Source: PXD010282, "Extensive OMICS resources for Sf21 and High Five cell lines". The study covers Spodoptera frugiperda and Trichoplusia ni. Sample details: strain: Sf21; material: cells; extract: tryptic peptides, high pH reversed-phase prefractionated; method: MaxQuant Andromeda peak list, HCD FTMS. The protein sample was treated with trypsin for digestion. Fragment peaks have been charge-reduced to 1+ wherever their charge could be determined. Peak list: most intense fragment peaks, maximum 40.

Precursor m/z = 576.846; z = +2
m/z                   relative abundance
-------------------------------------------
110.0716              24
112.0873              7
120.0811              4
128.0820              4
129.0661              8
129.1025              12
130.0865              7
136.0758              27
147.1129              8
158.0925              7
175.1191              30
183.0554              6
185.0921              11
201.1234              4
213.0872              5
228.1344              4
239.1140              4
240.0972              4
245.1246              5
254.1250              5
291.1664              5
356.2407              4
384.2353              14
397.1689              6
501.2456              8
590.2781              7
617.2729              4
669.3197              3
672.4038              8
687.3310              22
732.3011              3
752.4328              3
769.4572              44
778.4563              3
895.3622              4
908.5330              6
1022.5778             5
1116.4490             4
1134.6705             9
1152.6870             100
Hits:
1) INRPPLSLSR - secure, 99%
Mods: none
Calculated monoisotopic mass: 1151.6775 Da
Share of listed intensity explained: 53%
Bond coverage: 5 of 9
Neutral mass: 1151.677 Da
Assignments: [(112.0873, "imm R-NH3"), (158.0925, "y(1)-NH3"), (175.1191, "y(1)"), (228.1344, "b(2)"), (245.1246, "y(2)-NH3"), (356.2407, "a(3)"), (384.2353, "b(3)"), (672.4038, "y(6)"), (752.4328, "y(7)-NH3"), (769.4572, "y(7)"), (778.4563, "b(7)"), (908.5330, "y(8)-NH3"), (1022.5778, "y(9)-NH3"), (1152.6870, "precursor")]